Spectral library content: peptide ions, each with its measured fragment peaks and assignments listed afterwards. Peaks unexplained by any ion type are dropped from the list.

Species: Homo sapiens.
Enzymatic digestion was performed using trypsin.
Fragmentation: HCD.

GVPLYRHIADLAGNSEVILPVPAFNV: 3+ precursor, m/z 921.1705
102.055	9	immonium E
120.081	59	immonium F
129.102	30	a(2)
136.075	16	immonium Y
141.102	10	PA-CO internal
169.097	46	PA internal
169.133	15	VP-CO internal
183.149	10	PL-CO internal
197.129	12	VP internal
211.145	13	PL internal
215.101	16	y(2)-NH3
232.129	20	y(2)
262.118	20	FN internal
316.165	30	PAF internal
379.195	11	y(3)
430.208	31	PAFN internal
530.265	15	y(5)-NH3
547.287	84	y(5)
618.347	12	b(11)++
653.864	14	b(12)++
739.403	14	b(14)++
782.909	11	b(15)++
838.427	14	b(16)-H2O++
847.433	54	b(16)++
888.450	19	b(17)-NH3++
896.971	100	b(17)++
953.509	77	b(18)++
1010.046	64	b(19)++
1058.576	26	b(20)++
1108.097	20	b(21)++
1122.589	10	b(10)
1265.671	10	b(24)++
1344.217	22	y(25)-NH3++
Assignment confidence: 99%

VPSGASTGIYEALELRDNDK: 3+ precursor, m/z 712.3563
102.055	9	immonium E
129.102	30	y(1)-H2O
130.086	12	y(1)-NH3
136.076	44	immonium Y
147.113	25	y(1)
157.097	18	PS-CO internal
169.133	30	a(2)
185.092	27	PS internal
197.128	19	b(2)
216.099	6	SGA internal
242.114	9	PSG internal
293.113	7	YE internal
313.151	18	PSGA internal
376.181	10	y(3)
477.232	9	IYEA internal
647.309	8	y(5)
679.336	98	y(19)+++
760.398	12	y(6)
768.390	20	y(13)++
818.910	16	y(14)++
862.426	39	y(15)++
889.434	22	y(7)
897.939	11	y(16)++
926.456	51	y(17)++
961.467	13	y(18)-NH3++
969.971	100	y(18)++
1002.515	18	y(8)
1018.496	19	y(19)++
1073.560	22	y(9)
1202.600	16	y(10)
1365.659	25	y(11)
Assignment confidence: 99%

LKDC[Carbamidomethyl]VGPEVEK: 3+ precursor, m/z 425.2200
102.055	12	immonium E
127.086	13	GP-CO internal
129.102	100	y(1)-H2O
130.086	24	y(1)-NH3
133.043	6	immonium C(cam)
147.112	39	y(1)
155.081	13	GP internal
157.097	9	VG internal
199.108	8	PE-CO internal
201.123	10	EV-CO internal
227.102	25	PE internal
229.118	8	EV internal
242.186	5	b(2)
258.144	21	y(2)-H2O
276.063	15	DC[Carbamidomethyl] internal
276.155	24	y(2)
284.123	19	GPE internal
301.162	62	y(5)++
326.169	17	PEV internal
329.673	9	y(6)++
357.212	6	b(3)
375.224	31	y(3)
383.192	7	VGPE internal
432.153	19	DC[Carbamidomethyl]VG internal
455.210	10	PEVE internal
486.255	19	y(4)-H2O
504.266	27	y(4)
517.241	22	b(4)
580.782	15	y(10)++
601.318	68	y(5)
658.339	61	y(6)
673.329	7	b(6)
Assignment confidence: 99%